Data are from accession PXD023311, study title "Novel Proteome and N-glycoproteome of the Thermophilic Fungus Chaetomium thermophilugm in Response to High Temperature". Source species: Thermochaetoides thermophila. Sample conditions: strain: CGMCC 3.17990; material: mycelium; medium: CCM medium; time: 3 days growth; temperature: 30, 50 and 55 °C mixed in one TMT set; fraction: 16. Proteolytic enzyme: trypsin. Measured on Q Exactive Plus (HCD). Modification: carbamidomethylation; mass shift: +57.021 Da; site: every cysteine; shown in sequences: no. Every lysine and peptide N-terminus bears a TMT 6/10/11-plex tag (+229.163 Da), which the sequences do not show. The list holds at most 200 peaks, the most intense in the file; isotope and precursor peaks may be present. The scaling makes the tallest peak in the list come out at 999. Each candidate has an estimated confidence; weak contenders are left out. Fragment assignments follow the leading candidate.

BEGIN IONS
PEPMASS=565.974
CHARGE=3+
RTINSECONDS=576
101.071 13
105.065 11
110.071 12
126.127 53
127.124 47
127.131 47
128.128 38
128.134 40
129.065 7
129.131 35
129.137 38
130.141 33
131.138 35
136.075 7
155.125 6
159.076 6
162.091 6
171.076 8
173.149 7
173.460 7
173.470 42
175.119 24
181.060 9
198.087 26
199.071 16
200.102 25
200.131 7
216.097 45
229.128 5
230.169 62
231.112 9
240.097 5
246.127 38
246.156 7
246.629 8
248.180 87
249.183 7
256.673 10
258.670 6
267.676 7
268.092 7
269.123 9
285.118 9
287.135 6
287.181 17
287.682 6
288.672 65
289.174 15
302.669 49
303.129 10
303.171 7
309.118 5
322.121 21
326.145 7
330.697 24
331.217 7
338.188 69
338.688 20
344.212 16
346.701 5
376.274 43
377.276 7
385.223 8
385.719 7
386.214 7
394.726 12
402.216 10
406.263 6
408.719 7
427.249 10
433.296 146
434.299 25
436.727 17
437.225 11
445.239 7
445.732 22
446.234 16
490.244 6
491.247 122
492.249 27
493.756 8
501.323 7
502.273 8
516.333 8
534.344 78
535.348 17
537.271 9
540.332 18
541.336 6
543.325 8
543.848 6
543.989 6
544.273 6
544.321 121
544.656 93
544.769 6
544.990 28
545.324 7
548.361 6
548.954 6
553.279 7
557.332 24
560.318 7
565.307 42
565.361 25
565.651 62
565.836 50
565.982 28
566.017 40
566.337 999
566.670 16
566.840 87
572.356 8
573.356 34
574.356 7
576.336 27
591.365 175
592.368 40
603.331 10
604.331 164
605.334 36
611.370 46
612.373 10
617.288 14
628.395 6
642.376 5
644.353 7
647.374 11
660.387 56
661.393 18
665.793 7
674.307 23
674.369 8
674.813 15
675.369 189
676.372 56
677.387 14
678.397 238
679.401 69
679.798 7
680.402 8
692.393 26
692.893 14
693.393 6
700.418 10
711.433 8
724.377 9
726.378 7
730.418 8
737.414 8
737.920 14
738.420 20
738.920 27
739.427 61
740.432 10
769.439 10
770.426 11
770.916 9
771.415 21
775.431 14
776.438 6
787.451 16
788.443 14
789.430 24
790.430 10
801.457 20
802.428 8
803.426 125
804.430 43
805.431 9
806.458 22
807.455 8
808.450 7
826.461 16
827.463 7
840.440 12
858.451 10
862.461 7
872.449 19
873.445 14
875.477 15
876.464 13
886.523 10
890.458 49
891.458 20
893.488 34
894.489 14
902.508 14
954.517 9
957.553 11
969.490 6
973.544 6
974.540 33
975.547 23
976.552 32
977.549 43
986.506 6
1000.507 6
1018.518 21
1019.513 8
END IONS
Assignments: 376.274 -> y1+ +K; 433.296 -> y2+ +G; 534.344 -> y3+ +T; 267.676 -> y3++; 591.365 -> y4+ +G; 678.397 -> y5+ +S; 806.458 -> y6+ +Q; 893.488 -> y7+ +S; 603.331 -> y10++ +IAQ; 344.212 -> b1+ +N; 491.247 -> b2+ +M[Oxidation]; 604.331 -> b3+ +I; 675.369 -> b4+ +A; 803.426 -> b5+ +Q; 890.458 -> b6+ +S; 1018.518 -> b7+ +Q; 516.333 -> y3-H2O+; 258.670 -> y3-H2O++; 573.356 -> y4-H2O+; 287.181 -> y4-H2O++; 660.387 -> y5-H2O+; 330.697 -> y5-H2O++; 788.443 -> y6-H2O+; 789.430 -> y6-NH3+; 394.726 -> y6-H2O++; 875.477 -> y7-H2O+; 876.464 -> y7-NH3+; 502.273 -> y8-H2O++; 427.249 -> b2-CH4SO+; 540.332 -> b3-CH4SO+; 611.370 -> b4-CH4SO+; 739.427 -> b5-CH4SO+; 826.461 -> b6-CH4SO+; 872.449 -> b6-H2O+; 954.517 -> b7-CH4SO+; 1000.507 -> b7-H2O+; 576.336 -> a3+; 647.374 -> a4+; 775.431 -> a5+; 862.461 -> a6+; 159.076 -> int GT; 198.087 -> int QS-H2O; 200.102 -> int AQ; 216.097 -> int QS; 269.123 -> int AQS-H2O; 285.118 -> int SQS-H2O; 287.135 -> int AQS; 303.129 -> int SQS; 101.071 -> imm Q; 230.169 -> whole tag; 126.127 -> reporter; 127.124 -> reporter; 127.131 -> reporter; 128.128 -> reporter; 128.134 -> reporter; 129.131 -> reporter; 129.137 -> reporter; 130.141 -> reporter; 131.138 -> reporter; 287.682 -> y4-H2O++ iso1; 377.276 -> y1+ iso1; 434.299 -> y2+ iso1; 492.249 -> b2+ iso1; 535.348 -> y3+ iso1; 541.336 -> b3-CH4SO+ iso1; 574.356 -> y4-H2O+ iso1; 592.368 -> y4+ iso1; 605.334 -> b3+ iso1; 612.373 -> b4-CH4SO+ iso1; 661.393 -> y5-H2O+ iso1; 676.372 -> b4+ iso1; 679.401 -> y5+ iso1; 680.402 -> y5+ iso2; 740.432 -> b5-CH4SO+ iso1; 776.438 -> a5+ iso1; 790.430 -> y6-NH3+ iso1; 804.430 -> b5+ iso1; 805.431 -> b5+ iso2; 807.455 -> y6+ iso1; 827.463 -> b6-CH4SO+ iso1; 891.458 -> b6+ iso1; 894.489 -> y7+ iso1; 1019.513 -> b7+ iso1
What it could be:
1. NM[Oxidation]IAQSQSGTGK: secure
PTMs: oxidation on M2 | Monoisotopic mass: 1694.9027 Da | Intensity explained: 49% | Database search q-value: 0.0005 | Organism: Chaetomium thermophilum | Measured neutral mass: 1694.900 Da
Apparently also in the isolation window: TAVAQSVAR/2 at m/z 566.34, with 175.119 -> y1+; 246.156 -> y2+; 501.323 -> b3+; 560.318 -> y5+; 572.356 -> b4+; 700.418 -> b5+; 730.418 -> y7+; 787.451 -> b6+; 801.457 -> y8+; 886.523 -> b7+; 957.553 -> b8+